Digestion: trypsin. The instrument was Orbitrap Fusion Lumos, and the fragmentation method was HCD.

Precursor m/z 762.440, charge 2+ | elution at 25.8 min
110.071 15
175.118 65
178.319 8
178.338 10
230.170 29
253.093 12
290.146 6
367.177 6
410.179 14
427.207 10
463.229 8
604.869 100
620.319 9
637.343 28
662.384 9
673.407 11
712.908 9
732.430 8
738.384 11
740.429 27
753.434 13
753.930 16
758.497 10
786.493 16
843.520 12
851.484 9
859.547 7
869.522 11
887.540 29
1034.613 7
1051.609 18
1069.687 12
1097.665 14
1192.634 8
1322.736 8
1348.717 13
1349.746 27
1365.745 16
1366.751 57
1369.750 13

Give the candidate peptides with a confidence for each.
VTDK(tmt)LTPIHDR
Est. probability: 99%

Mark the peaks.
{"604.87": "y8++", "175.12": "y1", "887.54": "b6", "230.17": "tag ion", "637.34": "y5", "786.49": "b5", "753.93": "precursor-NH3++", "110.07": "Imm-H", "1097.67": "b8", "410.18": "y3-NH3", "753.43": "precursor-H2O++", "253.09": "internal-HD", "1069.69": "a8", "738.38": "y6", "673.41": "b4", "869.52": "b6-H2O", "758.50": "a5", "427.21": "y3", "851.48": "y7", "620.32": "y5-NH3", "662.38": "y9++", "712.91": "y10++", "463.23": "internal-PIHD", "859.55": "a6", "290.15": "y2"}

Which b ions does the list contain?
b4, b5, b6 and b8.

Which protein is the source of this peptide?
Proteasome subunit beta type-6 (PSMB6, P28072), residues 64 to 74.

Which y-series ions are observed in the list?
y1, y2, y3, y5, y6, y7, y8, y9 and y10.